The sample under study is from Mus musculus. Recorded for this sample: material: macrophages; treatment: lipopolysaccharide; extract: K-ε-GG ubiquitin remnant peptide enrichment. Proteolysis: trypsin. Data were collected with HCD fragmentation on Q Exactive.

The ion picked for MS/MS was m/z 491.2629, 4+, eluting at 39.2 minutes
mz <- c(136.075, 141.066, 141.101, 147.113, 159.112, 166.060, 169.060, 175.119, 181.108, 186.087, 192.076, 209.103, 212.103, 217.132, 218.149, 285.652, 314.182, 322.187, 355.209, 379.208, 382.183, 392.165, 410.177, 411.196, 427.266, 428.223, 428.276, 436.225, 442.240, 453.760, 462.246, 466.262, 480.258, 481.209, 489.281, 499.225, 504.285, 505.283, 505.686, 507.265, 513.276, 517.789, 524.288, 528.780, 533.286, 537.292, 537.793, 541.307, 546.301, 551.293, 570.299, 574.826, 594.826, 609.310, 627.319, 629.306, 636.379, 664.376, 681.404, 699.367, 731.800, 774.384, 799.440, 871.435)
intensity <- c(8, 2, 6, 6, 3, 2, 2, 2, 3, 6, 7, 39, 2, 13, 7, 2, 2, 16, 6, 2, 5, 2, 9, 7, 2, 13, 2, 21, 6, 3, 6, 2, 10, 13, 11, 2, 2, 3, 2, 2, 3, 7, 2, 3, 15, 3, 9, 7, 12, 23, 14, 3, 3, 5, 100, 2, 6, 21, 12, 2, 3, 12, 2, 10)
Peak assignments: y1 +K at 147.113, y2 +A at 218.149, y3 +H at 355.209, y4 +S at 442.240, y5 +A at 513.276, y6 +G at 570.299, y6++ at 285.652, y7 +G at 627.319, y8 +F at 774.384, y9 +P at 871.435, y9++ at 436.225, b2 +AH at 209.103, b3 +L at 322.187, b4 +G at 379.208, b5 +T at 480.258, b6 +A at 551.293, b7 +L at 664.376, b8++ +K(+114.04) at 453.760, b9++ +A at 489.281, b10++ +N at 546.301, b11++ +P at 594.826, y7-H2O at 609.310, b5-H2O at 462.246, b6-H2O at 533.286, b10-H2O++ at 537.292, a2 at 181.108, a7 at 636.379, internal AN at 186.087, internal NP at 212.103, internal K(+114.04)A at 314.182, internal ALK(+114.04) at 427.266, internal K(+114.04)AN at 428.223, internal LK(+114.04)AN at 541.307
Proposed sequence: AHLGTALK(+114.04)ANPFGGASHAK (confident, 99%)
Modifications: a diglycine remnant of ubiquitin on K8
Chemical formula: C86H136N28O25
Calculated monoisotopic mass: 1961.0231 Da
Intensity explained: 74%
Bond coverage: 17 of 18
Protein: Small ribosomal subunit protein uS12 (Rps23, P62267)
Residues: 30-48
Organism: Mus musculus
Precursor neutral mass: 1961.022 Da
Order not shown by the fragments: A1-H2